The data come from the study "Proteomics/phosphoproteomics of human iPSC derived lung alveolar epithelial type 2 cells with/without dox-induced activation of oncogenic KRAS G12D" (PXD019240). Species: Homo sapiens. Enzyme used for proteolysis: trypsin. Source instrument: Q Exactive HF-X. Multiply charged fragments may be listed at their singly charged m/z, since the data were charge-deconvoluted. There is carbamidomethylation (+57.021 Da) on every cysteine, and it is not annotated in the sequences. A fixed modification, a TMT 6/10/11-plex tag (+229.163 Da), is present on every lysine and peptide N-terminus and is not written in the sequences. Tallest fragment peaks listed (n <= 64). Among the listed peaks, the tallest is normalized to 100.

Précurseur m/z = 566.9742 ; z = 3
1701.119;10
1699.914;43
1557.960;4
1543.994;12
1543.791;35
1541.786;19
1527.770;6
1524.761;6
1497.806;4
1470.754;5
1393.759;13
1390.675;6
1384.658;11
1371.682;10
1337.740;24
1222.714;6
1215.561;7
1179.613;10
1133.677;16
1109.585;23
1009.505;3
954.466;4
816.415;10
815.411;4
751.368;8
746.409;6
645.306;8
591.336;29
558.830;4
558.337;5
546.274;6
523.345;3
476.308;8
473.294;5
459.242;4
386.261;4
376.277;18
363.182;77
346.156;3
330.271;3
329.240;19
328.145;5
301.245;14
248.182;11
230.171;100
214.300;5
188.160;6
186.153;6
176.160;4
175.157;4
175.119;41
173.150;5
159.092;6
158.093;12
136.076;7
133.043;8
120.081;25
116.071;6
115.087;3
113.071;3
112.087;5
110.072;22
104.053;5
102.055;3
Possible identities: {"VFDCLKDGMR": "99%"}
Modified residues: only the fixed ones; Molecular formula: C68[13C]8H125N17[15N]2O20S2; Share of listed intensity explained: 46%; Backbone bonds with an ion: 7 of 9; Source protein: Mediator of RNA polymerase II transcription subunit 27 (MED27, Q6P2C8); Residues: 31-40; Organism: Homo sapiens; Order not shown by the fragments: L5-D7
Peak annotations: 230.17 [whole tag], 363.18 [y3], 175.12 [y1], 591.34 [b3], 120.08 [imm F], 329.24 [b1], 301.25 [a1], 1393.76 [b8], 158.09 [y1-NH3], 133.04 [imm C(cam)], 476.31 [b2], 751.37 [b4], 746.41 [int(DCLK)], 112.09 [imm R-NH3], 104.05 [imm M], 346.16 [y3-NH3]